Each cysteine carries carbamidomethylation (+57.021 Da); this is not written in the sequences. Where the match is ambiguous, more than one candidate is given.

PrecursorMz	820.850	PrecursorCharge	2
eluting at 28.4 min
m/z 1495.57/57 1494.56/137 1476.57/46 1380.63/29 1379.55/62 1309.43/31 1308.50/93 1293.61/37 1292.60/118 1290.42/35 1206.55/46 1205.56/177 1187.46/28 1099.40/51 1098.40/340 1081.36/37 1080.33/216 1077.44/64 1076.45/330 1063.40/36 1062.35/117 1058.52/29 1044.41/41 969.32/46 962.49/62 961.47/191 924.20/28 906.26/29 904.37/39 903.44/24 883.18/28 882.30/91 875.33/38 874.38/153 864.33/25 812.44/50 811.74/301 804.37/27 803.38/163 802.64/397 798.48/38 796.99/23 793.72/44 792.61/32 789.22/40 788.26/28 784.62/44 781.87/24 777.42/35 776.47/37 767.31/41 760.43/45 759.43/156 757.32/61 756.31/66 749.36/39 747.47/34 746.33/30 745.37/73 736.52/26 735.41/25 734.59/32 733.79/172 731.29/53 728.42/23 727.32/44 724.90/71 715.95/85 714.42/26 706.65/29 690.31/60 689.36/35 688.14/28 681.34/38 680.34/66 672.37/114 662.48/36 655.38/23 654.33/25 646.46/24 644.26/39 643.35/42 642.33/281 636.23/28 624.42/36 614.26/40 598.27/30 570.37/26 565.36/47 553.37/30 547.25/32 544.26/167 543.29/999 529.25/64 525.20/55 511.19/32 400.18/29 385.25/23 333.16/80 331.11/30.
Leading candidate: SSSSSEDSDSEPLWK (prob. 99%)
Modified residues: none
Molecular formula: C67H101N17O31
Calculated mass: 1639.6849 Da
Matched intensity: 62%
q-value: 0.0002
Observed mass: 1639.685 Da
Order not fixed by the main ion series: P12-L13
Labelled peaks: y2 = 333.16, y4 = 543.29, y5 = 672.37, y6 = 759.43, y7 = 874.38, y8 = 961.47, y9 = 1076.45, y10 = 1205.56, y11 = 1292.60, y12 = 1379.55, y13²⁺ = 733.79, b7 = 680.34, b8 = 767.31, b9 = 882.30, b10 = 969.32, b11 = 1098.40, b13 = 1308.50, b14 = 1494.56, y5-H2O = 654.33, y9-H2O = 1058.52, y10-H2O = 1187.46, b4-H2O = 331.11, b6-H2O = 547.25, b9-H2O = 864.33, b11-H2O = 1080.33, b13-H2O = 1290.42, b14-H2O = 1476.57, p-H2O²⁺ = 811.74, y4 M+1 = 544.26, b7 M+1 = 681.34, y6 M+1 = 760.43, y7 M+1 = 875.33, b9 M+1 = 883.18, y8 M+1 = 962.49, y9 M+1 = 1077.44, b11-H2O M+1 = 1081.36, b11 M+1 = 1099.40, y10 M+1 = 1206.55, y11 M+1 = 1293.61, b13 M+1 = 1309.43, y12 M+1 = 1380.63, b14 M+1 = 1495.57

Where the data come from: These are CID spectra acquired on Orbitrap Fusion ETD. Expect fragment mass errors of up to 0.5 m/z. Origin: chemical peptide synthesis.